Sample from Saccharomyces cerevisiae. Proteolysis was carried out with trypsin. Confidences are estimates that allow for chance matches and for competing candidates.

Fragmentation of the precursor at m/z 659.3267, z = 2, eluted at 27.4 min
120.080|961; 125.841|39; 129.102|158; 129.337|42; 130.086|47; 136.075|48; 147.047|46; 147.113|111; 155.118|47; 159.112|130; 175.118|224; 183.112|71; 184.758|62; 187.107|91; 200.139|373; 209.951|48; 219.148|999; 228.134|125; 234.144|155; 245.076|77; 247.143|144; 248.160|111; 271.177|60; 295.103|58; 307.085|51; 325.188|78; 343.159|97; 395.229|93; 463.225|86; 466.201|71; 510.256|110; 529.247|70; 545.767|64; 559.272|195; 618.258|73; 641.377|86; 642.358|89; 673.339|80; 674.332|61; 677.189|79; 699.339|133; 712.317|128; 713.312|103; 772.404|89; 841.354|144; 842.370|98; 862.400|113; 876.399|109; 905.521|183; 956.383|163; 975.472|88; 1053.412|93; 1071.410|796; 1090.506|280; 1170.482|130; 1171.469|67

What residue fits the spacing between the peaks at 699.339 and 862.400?
Difference 163.061, in line with tyrosine (Y) (residue mass 163.063).

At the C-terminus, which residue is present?
Lysine, written K.

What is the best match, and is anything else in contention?
NIDLYHVNDSK [0.99]

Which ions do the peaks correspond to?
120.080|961 ?; 125.841|39 ?; 129.102|158 y1-H2O; 129.337|42 ?; 130.086|47 y1-NH3; 136.075|48 imm(Y); 147.047|46 ?; 147.113|111 y1; 155.118|47 ?; 159.112|130 ?; 175.118|224 ?; 183.112|71 ?; 184.758|62 ?; 187.107|91 ?; 200.139|373 a2; 209.951|48 ?; 219.148|999 ?; 228.134|125 b2; 234.144|155 y2; 245.076|77 ?; 247.143|144 ?; 248.160|111 ?; 271.177|60 ?; 295.103|58 ?; 307.085|51 ?; 325.188|78 ?; 343.159|97 b3; 395.229|93 ?; 463.225|86 ?; 466.201|71 ?; 510.256|110 ?; 529.247|70 ?; 545.767|64 y9^2; 559.272|195 ?; 618.258|73 ?; 641.377|86 ?; 642.358|89 ?; 673.339|80 ?; 674.332|61 ?; 677.189|79 ?; 699.339|133 y6; 712.317|128 ?; 713.312|103 ?; 772.404|89 ?; 841.354|144 ?; 842.370|98 ?; 862.400|113 y7; 876.399|109 ?; 905.521|183 ?; 956.383|163 ?; 975.472|88 y8; 1053.412|93 ?; 1071.410|796 ?; 1090.506|280 y9; 1170.482|130 ?; 1171.469|67 ?

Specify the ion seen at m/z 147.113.
The ion observed at m/z 147.113 is y1. It represents the last residue (K), charge 1+.

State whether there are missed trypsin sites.
No, none.